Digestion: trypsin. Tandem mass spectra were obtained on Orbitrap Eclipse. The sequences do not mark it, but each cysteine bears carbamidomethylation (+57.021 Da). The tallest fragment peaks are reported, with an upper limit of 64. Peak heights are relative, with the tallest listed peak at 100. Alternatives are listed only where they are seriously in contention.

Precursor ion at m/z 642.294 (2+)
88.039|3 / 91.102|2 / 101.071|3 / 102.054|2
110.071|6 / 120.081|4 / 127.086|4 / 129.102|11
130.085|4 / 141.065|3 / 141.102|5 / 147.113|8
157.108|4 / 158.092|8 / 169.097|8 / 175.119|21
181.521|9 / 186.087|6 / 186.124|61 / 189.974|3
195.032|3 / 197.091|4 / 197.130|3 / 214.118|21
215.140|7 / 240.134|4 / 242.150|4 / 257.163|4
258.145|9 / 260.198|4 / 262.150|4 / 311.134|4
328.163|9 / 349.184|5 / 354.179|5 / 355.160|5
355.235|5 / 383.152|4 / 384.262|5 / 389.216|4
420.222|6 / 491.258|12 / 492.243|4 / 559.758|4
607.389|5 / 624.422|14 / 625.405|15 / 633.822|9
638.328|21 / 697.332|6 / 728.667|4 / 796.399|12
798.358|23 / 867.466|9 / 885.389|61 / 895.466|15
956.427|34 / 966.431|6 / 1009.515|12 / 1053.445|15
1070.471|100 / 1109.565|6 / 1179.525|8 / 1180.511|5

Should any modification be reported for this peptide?
No, none to report.

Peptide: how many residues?
12 residues long.

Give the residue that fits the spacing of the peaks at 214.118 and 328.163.
They sit 114.045 apart, and that matches asparagine (N) (residue mass 114.043).

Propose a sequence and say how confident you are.
NVNASCFAASSR (0.99)

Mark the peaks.
120.081 imm. F; 157.108 y1-H2O; 158.092 y1-NH3; 175.119 y1; 186.087 internal NA; 186.124 a2; 197.091 b2-NH3; 214.118 b2; 262.150 y2; 311.134 b3-NH3; 328.163 b3; 349.184 y3; 420.222 y4; 491.258 y5; 638.328 y6; 798.358 y7; 885.389 y8; 956.427 y9; 1053.445 y10-NH3; 1070.471 y10
Probably co-isolated: RFYETVVNQK/2 at m/z 642.34, with 147.113 y1; 389.216 y3; 697.332 b5; 796.399 b6; 895.466 b7; 1009.515 b8